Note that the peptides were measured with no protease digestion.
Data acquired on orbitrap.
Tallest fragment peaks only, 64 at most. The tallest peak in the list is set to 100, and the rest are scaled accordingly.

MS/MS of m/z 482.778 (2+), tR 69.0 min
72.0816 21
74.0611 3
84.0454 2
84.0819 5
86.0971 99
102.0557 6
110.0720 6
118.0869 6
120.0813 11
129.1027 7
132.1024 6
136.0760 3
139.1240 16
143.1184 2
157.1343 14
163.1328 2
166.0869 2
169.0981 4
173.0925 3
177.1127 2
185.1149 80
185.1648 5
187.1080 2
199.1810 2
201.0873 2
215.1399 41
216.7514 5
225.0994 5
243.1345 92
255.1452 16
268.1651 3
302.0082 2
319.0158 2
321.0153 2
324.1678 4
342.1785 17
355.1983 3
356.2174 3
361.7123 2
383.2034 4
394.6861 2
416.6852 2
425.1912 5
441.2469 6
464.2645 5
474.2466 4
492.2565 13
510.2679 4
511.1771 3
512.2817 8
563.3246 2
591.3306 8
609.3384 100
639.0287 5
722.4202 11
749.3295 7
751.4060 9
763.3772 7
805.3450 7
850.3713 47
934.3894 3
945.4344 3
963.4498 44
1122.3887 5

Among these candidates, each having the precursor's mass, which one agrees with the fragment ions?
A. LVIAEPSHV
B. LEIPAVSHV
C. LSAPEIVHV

B

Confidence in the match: 0.99
Ions assigned:
72.0816 → imm V
84.0454 → imm E-H2O
86.0971 → imm L/I
102.0557 → imm E
110.0720 → imm H
118.0869 → y1
169.0981 → int PA
187.1080 → int VS
215.1399 → a2
225.0994 → int SH
243.1345 → b2
255.1452 → y2
268.1651 → int PAV
324.1678 → y3-H2O
342.1785 → y3
355.1983 → int PAVS
356.2174 → b3
361.7123 → y7²⁺
441.2469 → y4
492.2565 → int PAVSH
512.2817 → y5
591.3306 → y6-H2O
609.3384 → y6
722.4202 → y7